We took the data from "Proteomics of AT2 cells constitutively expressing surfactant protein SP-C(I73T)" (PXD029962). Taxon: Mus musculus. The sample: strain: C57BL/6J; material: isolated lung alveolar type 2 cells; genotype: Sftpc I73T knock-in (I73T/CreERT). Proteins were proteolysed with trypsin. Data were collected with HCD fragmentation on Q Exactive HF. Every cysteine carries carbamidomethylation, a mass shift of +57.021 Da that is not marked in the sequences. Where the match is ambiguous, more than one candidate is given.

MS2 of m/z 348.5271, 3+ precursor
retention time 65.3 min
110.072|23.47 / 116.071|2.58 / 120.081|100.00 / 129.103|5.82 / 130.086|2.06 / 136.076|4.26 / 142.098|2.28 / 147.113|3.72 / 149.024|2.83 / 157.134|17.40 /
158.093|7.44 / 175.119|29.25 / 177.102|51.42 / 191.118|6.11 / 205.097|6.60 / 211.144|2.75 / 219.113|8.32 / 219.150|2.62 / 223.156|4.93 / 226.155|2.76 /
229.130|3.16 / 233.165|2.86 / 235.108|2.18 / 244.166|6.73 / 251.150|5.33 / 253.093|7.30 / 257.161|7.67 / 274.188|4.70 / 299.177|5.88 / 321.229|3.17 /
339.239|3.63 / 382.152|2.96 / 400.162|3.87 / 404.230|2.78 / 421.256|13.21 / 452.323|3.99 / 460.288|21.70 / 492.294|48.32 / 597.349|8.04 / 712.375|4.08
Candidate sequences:
  ALFDHLTAR (near certain, 99%)
Modifications: none; Formula: C47H74N14O13; Bond coverage: 4 of 8; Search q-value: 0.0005; Species: Mus musculus
Annotated peaks: 110.072 = imm. H; 120.081 = imm. F; 157.134 = a2; 158.093 = y1-NH3; 175.119 = y1; 223.156 = internal HL-CO; 229.130 = y2-NH3; 251.150 = internal HL; 253.093 = internal DH; 299.177 = y5^2; 400.162 = internal FDH; 460.288 = y4; 597.349 = y5; 712.375 = y6